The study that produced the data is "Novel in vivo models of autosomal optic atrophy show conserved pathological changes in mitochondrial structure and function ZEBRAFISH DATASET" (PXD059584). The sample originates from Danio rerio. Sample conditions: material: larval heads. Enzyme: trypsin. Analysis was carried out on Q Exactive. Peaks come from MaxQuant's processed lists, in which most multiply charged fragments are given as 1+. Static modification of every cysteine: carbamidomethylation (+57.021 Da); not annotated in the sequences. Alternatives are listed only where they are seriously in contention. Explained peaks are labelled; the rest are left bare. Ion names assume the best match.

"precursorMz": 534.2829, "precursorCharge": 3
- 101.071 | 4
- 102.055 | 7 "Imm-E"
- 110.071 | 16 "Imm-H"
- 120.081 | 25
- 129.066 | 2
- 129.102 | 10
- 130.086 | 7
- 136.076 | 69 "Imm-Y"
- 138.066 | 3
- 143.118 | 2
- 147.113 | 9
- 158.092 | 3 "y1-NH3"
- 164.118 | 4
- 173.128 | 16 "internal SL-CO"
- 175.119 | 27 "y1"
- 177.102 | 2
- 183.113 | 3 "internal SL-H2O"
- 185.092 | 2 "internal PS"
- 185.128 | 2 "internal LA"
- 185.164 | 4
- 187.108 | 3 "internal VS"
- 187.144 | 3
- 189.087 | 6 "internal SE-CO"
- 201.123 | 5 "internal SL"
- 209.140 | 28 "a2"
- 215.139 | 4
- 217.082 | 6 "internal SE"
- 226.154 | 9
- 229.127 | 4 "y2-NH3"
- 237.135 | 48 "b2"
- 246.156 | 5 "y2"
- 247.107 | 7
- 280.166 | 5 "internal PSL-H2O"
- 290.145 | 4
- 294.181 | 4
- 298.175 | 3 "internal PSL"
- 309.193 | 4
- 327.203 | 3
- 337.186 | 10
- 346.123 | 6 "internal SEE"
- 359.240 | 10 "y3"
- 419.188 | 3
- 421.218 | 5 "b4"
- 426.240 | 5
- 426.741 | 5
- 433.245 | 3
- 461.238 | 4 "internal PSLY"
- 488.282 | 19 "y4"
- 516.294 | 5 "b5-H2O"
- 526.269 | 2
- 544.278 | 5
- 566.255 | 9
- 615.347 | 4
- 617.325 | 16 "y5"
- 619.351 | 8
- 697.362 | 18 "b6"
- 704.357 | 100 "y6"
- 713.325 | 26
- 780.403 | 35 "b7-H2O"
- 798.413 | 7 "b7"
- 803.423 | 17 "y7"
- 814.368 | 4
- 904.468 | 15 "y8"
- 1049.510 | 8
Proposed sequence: HVPSLYTVSEELAR, probability 0.99
Mods: none
Elemental formula: C71H113N19O23
Calculated mass: 1599.8257 Da
Backbone bonds with an ion: 10 of 13
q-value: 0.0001
Taxon: Danio rerio
Precursor neutral mass: 1599.827 Da
Order taken from the database: H1-V2, P3-S4, L5-Y6